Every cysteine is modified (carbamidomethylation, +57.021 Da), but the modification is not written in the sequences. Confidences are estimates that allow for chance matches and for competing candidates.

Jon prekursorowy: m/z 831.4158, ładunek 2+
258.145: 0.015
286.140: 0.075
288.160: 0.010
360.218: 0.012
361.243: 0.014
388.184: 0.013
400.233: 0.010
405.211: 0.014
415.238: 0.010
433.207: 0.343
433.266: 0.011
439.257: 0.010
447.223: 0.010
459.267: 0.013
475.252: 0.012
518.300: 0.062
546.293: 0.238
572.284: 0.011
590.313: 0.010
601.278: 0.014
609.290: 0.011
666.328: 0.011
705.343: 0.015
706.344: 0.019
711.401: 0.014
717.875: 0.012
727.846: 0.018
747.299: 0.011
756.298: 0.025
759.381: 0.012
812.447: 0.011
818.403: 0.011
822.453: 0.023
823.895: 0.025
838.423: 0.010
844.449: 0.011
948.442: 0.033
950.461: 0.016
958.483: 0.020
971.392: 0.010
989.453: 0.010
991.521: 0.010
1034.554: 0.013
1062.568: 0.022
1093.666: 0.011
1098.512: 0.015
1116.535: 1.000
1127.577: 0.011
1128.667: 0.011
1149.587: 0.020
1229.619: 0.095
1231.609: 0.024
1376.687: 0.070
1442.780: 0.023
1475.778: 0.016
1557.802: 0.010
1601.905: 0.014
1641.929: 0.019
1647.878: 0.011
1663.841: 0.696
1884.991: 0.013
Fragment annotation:
361.24 y2 +K[+86.0368]K
590.31 y4 +ND
705.34 y5 +D
948.44 y7 +GW
1116.54 y9 +PA
1229.62 y10 +I
1376.69 y11 +F
286.14 b3 +DAV
433.21 b4 +F
546.29 b5 +I
258.15 a3
405.21 a4
518.30 a5
Putative peptide: DAVFIPAGWDNDK[+86.0368]K
Estimated probability: 85%
Chemical formula: C76H112N18O24 | Calculated monoisotopic mass: 1660.8097 Da | Mass error: +4.4 ppm | Matched intensity: 59% | Backbone bonds with an ion: 7 of 13 | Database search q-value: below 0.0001 | Species: Mus musculus | Neutral mass: 1660.817 Da | Order taken from the database: D1-V3, P6-A7, G8-W9, N11-D12, K13-K14

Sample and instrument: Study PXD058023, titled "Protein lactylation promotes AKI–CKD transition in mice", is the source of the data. Source species: Mus musculus. The study asks whether protein lactylation drives the transition from acute kidney injury to chronic kidney disease in mice. Severe and moderate ischemic AKI models (35 or 25 min bilateral renal ischemia) were compared, and the lactylome of kidney tissue was profiled over time after injury. Conditions of this sample: material: kidney. The peptides result from digestion with trypsin. The instrument in this experiment was timsTOF Pro. Peaks come from MaxQuant's processed lists, in which most multiply charged fragments are given as 1+.